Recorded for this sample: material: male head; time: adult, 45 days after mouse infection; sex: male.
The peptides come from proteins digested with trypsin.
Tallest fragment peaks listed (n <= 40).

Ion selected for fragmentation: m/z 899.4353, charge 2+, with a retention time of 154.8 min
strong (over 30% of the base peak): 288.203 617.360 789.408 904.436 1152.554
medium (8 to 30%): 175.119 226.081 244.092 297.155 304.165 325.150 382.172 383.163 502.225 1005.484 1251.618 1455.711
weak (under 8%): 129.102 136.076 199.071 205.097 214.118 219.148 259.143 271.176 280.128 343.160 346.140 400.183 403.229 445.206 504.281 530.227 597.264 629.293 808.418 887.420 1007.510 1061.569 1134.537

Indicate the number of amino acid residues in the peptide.
The peptide has 16 residues.

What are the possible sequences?
ENVGFVFTN[Deamidated]GDLTDIR
How sure: confident, 99%

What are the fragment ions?
175.119 (y1), 205.097 (internal GF), 214.118 (internal NV), 226.081 (b2-H2O), 244.092 (b2), 271.176 (y2-NH3), 288.203 (y2), 304.165 (internal VGF), 325.150 (b3-H2O), 343.160 (b3), 382.172 (b4-H2O), 400.183 (b4), 403.229 (y3), 504.281 (y4), 530.227 (b5-NH3), 617.360 (y5), 629.293 (b6-NH3), 789.408 (y7), 904.436 (y8), 1005.484 (y9), 1134.537 (y10-H2O), 1152.554 (y10), 1251.618 (y11), 1455.711 (y13)

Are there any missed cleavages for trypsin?
No missed cleavages.

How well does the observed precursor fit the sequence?
The calculated m/z equals 899.4363; accordingly, the error equals -1.1 ppm.